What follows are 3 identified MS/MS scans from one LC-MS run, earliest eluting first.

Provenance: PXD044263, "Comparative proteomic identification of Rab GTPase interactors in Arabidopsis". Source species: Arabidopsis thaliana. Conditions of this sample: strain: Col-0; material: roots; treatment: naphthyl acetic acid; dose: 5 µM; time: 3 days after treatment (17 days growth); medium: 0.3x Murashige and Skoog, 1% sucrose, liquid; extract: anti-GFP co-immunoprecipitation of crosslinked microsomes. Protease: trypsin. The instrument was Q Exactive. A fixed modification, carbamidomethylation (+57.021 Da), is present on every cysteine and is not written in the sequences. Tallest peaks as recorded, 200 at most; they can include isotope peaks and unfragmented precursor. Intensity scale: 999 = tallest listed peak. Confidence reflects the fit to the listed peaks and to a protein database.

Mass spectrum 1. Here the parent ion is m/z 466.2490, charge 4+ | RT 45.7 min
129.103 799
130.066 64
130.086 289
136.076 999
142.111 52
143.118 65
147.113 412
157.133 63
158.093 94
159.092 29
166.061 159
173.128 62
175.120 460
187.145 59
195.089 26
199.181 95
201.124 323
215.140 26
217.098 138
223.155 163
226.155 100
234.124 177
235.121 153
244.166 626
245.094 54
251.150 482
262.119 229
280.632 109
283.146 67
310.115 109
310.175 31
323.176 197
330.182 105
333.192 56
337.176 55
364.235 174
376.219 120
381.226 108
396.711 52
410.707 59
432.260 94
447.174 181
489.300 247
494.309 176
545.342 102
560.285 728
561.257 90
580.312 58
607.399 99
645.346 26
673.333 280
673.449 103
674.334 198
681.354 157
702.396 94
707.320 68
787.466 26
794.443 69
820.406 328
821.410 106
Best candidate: IHGHDIFYSNALLHPK (high)
Annotated peaks: 136.076 (immonium Y) | 129.103 (y1-H2O) | 244.166 (y2) | 251.150 (b2) | 147.113 (y1) | 820.406 (b7) | 130.086 (y1-NH3) | 673.333 (b6) | 674.334 (b6+i) | 447.174 (HGHD internal) | 494.309 (y4) | 364.235 (LLH internal) | 223.155 (a2) | 235.121 (HP internal) | 280.632 (b5²⁺) | 310.115 (GHD internal) | 381.226 (y3) | 821.410 (b7+i) | 226.155 (y2-H2O) | 607.399 (y5) | 410.707 (b7²⁺) | 337.176 (b6²⁺) | 645.346 (a6) | 195.089 (HG internal)

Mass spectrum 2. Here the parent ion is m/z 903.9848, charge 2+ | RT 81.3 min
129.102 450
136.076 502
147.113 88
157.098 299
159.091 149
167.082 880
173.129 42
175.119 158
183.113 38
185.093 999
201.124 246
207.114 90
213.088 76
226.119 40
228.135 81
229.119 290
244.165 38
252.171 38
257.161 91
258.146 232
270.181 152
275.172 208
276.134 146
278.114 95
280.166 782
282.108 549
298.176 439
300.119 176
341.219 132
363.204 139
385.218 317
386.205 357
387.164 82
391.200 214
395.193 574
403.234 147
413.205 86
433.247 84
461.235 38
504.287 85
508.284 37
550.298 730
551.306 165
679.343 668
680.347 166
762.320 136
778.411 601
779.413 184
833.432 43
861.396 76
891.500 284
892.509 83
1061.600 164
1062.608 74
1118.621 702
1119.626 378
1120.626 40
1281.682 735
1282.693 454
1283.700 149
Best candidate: IDPSIYGGLIVEFQQK (high)
Annotated peaks: 185.093 (PS internal) | 167.082 (PS-H2O internal) | 1281.682 (y11) | 550.298 (y4) | 1118.621 (y10) | 679.343 (y5) | 778.411 (y6) | 395.193 (b4-H2O) | 282.108 (DPS-H2O internal) | 136.076 (immonium Y) | 1282.693 (y11+i) | 129.102 (y1-H2O) | 298.176 (a3) | 1119.626 (y10+i) | 386.205 (y3-NH3) | 385.218 (y3-H2O) | 157.098 (PS-CO internal) | 229.119 (b2) | 891.500 (y7) | 201.124 (a2) | 258.146 (y2-NH3) | 391.200 (IYGG internal) | 275.172 (y2) | 779.413 (y6+i) | 300.119 (DPS internal) | 680.347 (y5+i) | 551.306 (y4+i) | 1061.600 (y9) | 1283.700 (y11+2i) | 403.234 (y3) | 276.134 (FQ internal) | 341.219 (GGLI internal) | 278.114 (YGG internal) | 257.161 (y2-H2O) | 147.113 (y1) | 413.205 (b4) | 892.509 (y7+i) | 228.135 (GGL internal) | 213.088 (DP internal) | 1062.608 (y9+i) | 1120.626 (y10+2i)

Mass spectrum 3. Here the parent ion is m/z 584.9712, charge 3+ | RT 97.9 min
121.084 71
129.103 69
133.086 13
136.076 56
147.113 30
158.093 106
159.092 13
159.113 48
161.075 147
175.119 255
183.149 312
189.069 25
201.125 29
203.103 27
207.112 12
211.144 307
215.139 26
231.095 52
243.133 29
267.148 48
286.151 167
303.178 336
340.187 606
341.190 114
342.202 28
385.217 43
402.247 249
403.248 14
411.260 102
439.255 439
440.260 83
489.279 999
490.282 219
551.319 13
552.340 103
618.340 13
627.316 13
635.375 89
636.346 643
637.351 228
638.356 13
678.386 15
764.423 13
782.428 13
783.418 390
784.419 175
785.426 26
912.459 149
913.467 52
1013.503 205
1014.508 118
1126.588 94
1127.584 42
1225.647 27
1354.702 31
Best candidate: GMPLEVITEFFSVGAR (high)
Annotated peaks: 489.279 (y5) | 636.346 (y6) | 340.187 (PLE internal) | 439.255 (PLEV internal) | 783.418 (y7) | 303.178 (y3) | 183.149 (PL-CO internal) | 211.144 (PL internal) | 175.119 (y1) | 402.247 (y4) | 637.351 (y6+i) | 490.282 (y5+i) | 1013.503 (y9) | 784.419 (y7+i) | 286.151 (y3-NH3) | 912.459 (y8) | 161.075 (a2) | 1014.508 (y9+i) | 341.190 (PLE internal+i) | 158.093 (y1-NH3) | 552.340 (PLEVI internal) | 1126.588 (y10) | 440.260 (PLEV internal+i) | 913.467 (y8+i) | 385.217 (y4-NH3) | 1127.584 (y10+i) | 1354.702 (y12) | 243.133 (LE internal) | 342.202 (LEV internal) | 215.139 (IT internal) | 785.426 (y7+2i) | 189.069 (b2) | 403.248 (y4+i) | 638.356 (y6+2i) | 627.316 (b6) | 618.340 (y6-H2O)